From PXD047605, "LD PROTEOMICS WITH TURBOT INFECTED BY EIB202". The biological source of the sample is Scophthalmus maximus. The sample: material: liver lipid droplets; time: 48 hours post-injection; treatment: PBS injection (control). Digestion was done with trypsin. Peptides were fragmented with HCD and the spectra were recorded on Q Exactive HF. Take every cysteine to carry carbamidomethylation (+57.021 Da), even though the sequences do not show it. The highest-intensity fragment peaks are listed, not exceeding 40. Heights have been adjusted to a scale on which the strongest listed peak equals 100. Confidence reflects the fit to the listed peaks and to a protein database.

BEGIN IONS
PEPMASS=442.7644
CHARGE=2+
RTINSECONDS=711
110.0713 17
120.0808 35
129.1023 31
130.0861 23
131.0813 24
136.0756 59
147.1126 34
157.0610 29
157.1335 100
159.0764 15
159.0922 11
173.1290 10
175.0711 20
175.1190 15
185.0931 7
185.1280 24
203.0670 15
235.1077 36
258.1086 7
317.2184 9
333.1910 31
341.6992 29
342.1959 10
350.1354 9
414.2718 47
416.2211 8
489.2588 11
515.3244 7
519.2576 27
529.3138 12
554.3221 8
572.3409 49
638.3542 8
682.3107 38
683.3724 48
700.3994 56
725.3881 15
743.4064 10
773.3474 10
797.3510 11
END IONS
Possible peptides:
* ALQGTPGLK (prob. 99%)
PTMs: none; Formula: C39H69N11O12; Theoretical neutral mass: 883.5127 Da; Share of listed intensity explained: 51%; Residues whose order the peaks leave open: A1-L2, G7-L8
Assignments: 129.1023 is y1-H2O, 130.0861 is y1-NH3, 131.0813 is int GT-CO, 147.1126 is y1, 157.1335 is a2, 159.0764 is int GT, 185.1280 is b2, 317.2184 is y3, 341.6992 is y7-H2O²⁺, 414.2718 is y4, 515.3244 is y5, 572.3409 is y6, 683.3724 is y7-NH3, 700.3994 is y7